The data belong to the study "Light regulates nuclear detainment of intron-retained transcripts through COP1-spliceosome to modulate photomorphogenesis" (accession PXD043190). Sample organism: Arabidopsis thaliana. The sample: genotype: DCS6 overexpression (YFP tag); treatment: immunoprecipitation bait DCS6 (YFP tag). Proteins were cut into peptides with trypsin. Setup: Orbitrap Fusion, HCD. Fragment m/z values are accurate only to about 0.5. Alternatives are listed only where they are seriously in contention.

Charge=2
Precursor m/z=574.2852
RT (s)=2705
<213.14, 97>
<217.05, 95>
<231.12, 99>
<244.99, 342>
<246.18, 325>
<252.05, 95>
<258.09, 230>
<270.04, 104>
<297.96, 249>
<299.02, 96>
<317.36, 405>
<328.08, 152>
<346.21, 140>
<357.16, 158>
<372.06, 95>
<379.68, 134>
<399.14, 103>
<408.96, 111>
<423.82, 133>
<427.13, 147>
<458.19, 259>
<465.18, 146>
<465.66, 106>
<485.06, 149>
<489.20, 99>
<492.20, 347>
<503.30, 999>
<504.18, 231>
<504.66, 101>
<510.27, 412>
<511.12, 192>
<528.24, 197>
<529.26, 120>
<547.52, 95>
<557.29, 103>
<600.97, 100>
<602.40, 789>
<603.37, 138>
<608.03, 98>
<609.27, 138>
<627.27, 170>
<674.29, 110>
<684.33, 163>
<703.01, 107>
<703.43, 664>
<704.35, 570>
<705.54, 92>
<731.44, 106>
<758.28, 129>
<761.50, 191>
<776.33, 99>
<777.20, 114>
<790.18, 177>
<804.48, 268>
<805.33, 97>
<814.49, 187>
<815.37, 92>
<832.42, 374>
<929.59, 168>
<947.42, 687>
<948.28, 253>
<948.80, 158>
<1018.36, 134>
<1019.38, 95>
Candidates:
* EADETVWAVK 0.99
Mods: none
Precursor error: +0.1 ppm
Cleavages seen: 6 of 9
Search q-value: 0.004
Peptide ends: one end was not made by the enzyme
Residues the ladder does not order: E1-A2, A8-K10
Fragment assignments:
  317.36 y3
  427.13 b4-H2O
  503.30 y4
  504.18 y4 M+1
  528.24 b5-H2O
  602.40 y5
  603.37 y5 M+1
  627.27 b6-H2O
  703.43 y6
  814.49 y7-H2O
  815.37 y7-H2O M+1
  832.42 y7
  947.42 y8
  948.28 y8 M+1